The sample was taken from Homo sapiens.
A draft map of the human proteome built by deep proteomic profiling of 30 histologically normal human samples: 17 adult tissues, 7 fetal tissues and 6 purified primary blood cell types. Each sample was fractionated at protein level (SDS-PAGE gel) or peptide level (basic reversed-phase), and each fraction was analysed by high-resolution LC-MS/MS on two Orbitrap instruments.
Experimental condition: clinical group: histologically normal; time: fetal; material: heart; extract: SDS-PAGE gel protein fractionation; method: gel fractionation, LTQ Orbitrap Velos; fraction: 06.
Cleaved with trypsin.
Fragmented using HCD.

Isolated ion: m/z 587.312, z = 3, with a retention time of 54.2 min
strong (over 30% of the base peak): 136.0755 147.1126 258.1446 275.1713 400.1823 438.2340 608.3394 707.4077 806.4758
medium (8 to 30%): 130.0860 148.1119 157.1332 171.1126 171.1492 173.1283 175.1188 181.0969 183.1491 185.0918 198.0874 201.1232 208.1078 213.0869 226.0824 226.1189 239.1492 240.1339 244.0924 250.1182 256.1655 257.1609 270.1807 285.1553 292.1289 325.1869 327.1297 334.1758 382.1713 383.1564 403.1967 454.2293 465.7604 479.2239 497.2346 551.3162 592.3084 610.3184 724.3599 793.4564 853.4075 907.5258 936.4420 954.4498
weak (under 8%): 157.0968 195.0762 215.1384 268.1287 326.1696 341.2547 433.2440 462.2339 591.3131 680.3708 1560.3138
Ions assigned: y1 147.1126, y2 275.1713, y3 438.2340, y4 551.3162, y5 608.3394, y6 707.4077, y7 806.4758, y8 907.5258, b2 285.1553, b3 400.1823, b4 497.2346, b5 610.3184, b6 724.3599, b7 853.4075, b8 954.4498, y1-NH3 130.0860, y2-NH3 258.1446, y5-NH3 591.3131, b2-NH3 268.1287, b3-H2O 382.1713, b3-NH3 383.1564, b4-H2O 479.2239, b5-H2O 592.3084, b8-H2O 936.4420, a2 257.1609, internal VG 157.0968, internal GL 171.1126, internal TV-CO 173.1283, internal DP-CO 185.0918, internal TV 201.1232, internal DP 213.0869, internal NE-H2O 226.0824, internal NE 244.0924, internal VVG 256.1655, internal VGL 270.1807, internal YQ 292.1289, internal PLN 325.1869, internal DPL 326.1696, internal GLY 334.1758, internal VGLY 433.2440, internal PLNE 454.2293, internal GLYQ 462.2339, imm. Y 136.0755
Proposed sequence: [Acetyl]-NKDPLNETVVGLYQK
ID confidence: almost certain
Molecular formula: C78H126N20O26
Theoretical neutral mass: 1758.9152 Da
Backbone bonds with an ion: 13 of 14
Residues whose order the peaks leave open: N1-K2